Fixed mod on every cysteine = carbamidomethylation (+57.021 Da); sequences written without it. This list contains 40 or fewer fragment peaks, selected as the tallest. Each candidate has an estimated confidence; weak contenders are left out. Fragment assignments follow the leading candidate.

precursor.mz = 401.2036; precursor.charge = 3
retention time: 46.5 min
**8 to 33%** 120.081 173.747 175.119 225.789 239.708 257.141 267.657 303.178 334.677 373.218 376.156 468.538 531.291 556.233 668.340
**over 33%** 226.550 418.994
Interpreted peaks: 120.081: Imm-F | 175.119: y1 | 257.141: y5-H2O^2+ | 303.178: y3 | 334.677: y6^2+ | 531.291: y5 | 668.340: y6
Peptide: TDGLFHLDGAR
How sure: 0.90
Monoisotopic mass: 1200.5887 Da
Mass error: +0.2 ppm
Matched intensity: 30%
Cleavages seen: 4 of 10
Protein: Carbohydrate kinase PfkB domain-containing protein (FOMPIDRAFT_1040193, S8FRJ3)
Precursor neutral mass: 1200.589 Da

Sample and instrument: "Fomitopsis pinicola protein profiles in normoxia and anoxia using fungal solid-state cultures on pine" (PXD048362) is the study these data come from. Source organism: Fomitopsis pinicola. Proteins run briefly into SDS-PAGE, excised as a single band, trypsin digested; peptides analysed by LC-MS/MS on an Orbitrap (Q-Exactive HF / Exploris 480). Protease for the digest: trypsin. The data come from Orbitrap Exploris 480.